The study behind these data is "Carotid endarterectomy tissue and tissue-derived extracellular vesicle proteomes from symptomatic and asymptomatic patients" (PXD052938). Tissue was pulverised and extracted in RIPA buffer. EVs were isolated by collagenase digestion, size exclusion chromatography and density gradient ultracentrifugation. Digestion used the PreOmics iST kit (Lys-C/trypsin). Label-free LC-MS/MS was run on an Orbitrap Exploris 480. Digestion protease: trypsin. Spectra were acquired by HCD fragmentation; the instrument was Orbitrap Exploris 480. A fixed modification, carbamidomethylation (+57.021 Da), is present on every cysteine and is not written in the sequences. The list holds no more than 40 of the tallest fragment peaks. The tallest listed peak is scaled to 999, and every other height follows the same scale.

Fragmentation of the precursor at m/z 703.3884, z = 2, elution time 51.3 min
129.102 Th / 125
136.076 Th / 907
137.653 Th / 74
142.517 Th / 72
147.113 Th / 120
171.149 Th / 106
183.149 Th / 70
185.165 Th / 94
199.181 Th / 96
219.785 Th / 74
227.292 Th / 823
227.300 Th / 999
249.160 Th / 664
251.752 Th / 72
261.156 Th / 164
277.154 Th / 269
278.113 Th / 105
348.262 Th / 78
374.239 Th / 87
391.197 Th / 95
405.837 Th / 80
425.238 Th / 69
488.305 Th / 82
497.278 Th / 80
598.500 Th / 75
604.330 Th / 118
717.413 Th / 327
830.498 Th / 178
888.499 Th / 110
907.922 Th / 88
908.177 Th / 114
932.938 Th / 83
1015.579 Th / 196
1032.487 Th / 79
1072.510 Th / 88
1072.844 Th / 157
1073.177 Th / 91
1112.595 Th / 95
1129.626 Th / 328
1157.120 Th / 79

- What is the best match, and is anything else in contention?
  LYNGQILETIGGK
Conf.: 99%

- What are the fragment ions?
  136.076: imm. Y
249.160: a2
1129.626: y11
717.413: y7
277.154: b2
1015.579: y10
830.498: y8
261.156: y3
129.102: y1-H2O
147.113: y1
604.330: y6
278.113: internal YN
1112.595: y11-NH3
391.197: b3
374.239: y4

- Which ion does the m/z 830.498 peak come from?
  m/z 830.498 is assigned as y8, that is, the last 8 residues (ILETIGGK), charge 1+.

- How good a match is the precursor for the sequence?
  Calculated m/z 703.3879 implies an error of +0.7 ppm.

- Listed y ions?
  y1, y3, y4, y6, y7, y8, y10 and y11.

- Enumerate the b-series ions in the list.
  b2 and b3.